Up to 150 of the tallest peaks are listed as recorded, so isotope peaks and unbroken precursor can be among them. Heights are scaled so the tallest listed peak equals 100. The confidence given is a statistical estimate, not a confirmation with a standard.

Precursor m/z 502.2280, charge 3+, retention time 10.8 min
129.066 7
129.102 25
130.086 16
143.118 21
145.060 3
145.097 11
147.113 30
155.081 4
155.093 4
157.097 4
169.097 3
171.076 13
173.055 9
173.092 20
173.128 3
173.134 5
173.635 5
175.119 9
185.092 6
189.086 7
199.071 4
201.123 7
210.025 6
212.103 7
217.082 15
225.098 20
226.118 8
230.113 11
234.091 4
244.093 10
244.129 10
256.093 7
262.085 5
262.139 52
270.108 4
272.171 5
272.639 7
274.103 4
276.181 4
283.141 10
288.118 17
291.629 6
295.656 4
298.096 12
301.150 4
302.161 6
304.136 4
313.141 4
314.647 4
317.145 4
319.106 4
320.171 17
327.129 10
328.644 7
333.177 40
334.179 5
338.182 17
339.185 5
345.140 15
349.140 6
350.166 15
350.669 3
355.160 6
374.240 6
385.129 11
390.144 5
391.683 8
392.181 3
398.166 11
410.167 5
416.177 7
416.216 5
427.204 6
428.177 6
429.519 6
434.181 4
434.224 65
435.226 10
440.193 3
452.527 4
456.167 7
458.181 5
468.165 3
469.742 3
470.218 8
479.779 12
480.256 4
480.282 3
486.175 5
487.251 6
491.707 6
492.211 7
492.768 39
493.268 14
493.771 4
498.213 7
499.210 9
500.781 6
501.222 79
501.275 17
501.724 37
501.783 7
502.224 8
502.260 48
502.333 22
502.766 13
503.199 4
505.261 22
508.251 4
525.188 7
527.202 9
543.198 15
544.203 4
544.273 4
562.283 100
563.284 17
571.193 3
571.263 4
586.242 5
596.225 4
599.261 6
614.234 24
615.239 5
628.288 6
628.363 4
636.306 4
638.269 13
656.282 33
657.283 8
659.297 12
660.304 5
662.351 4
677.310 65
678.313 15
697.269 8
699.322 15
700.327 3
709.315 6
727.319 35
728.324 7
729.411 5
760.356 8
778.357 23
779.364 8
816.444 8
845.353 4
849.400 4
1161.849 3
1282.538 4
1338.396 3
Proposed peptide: LSHC(cam)TGATDGATADK
P(correct): 0.99
Not ruled out: none
Molecular formula: C59H97N19O25S
Calculated monoisotopic mass: 1503.6624 Da
Precursor mass error: -0.1 ppm
Share of listed intensity explained: 59%
Bonds covered: 13 of 14
Taxon: Homo sapiens
Residues the ladder does not order: L1-S2
Fragment matches: y6 = 562.283; y7 = 677.310; y4 = 434.224; y2 = 262.139; y3 = 333.177; b7 = 727.319; b6 = 656.282; y1 = 147.113; y1-H2O = 129.102; y8 = 778.357; y5 = 505.261; internal SH = 225.098; internal AT = 173.092; y6+i = 563.284; b3 = 338.182; internal ATD = 288.118; b3-H2O = 320.171; y1-NH3 = 130.086; y7+i = 678.313; internal TD = 217.082; internal GATD = 345.140; a7 = 699.322; b6-H2O = 638.269; y7-H2O = 659.297; internal HC(cam) = 298.096; internal SHC(cam) = 385.129; internal AT-CO = 145.097; internal TGA = 230.113; y4+i = 435.226; y2-H2O = 244.129; internal DGA = 244.093; internal DG = 173.055; precursor^3 = 502.224; y8+i = 779.364; a4 = 470.218; b6+i = 657.283; b7+i = 728.324; b6^2 = 328.644; internal TD-CO = 189.086; b10-H2O^2+i = 492.211; y6-H2O^2 = 272.639; internal GA = 129.066; internal TDG-H2O = 256.093; internal HC(cam)TG = 456.167; internal TGA-H2O = 212.103; b4 = 498.213; b2 = 201.123; b7-H2O^2 = 355.160; b10-H2O^2 = 491.707; b5 = 599.261; y5-H2O = 487.251; a6 = 628.288; y3+i = 334.179; y7-H2O+i = 660.304; internal C(cam)T = 262.085; y4-H2O = 416.216; internal SHC(cam)T = 486.175; b3+i = 339.185; internal C(cam)TGA = 390.144; internal TDG = 274.103; y6-H2O = 544.273; internal ATD-H2O = 270.108; y9 = 849.400; internal C(cam)TG = 319.106; internal TD-H2O = 199.071; internal C(cam)T-CO = 234.091; a5 = 571.263; internal AT-H2O = 155.081; internal GATA = 301.150; a2 = 173.128; a7+i = 700.327; internal DG-CO = 145.060

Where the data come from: In terms of species, the sample is from Homo sapiens. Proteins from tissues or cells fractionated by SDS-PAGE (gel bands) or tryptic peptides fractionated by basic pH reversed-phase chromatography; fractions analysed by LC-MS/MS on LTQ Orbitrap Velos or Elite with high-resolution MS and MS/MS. Conditions of this sample: clinical group: histologically normal; time: adult; material: monocytes; extract: basic reversed-phase peptide fractionation; method: basic reversed-phase fractionation, LTQ Orbitrap Elite; fraction: 11. Fragmentation was done with HCD.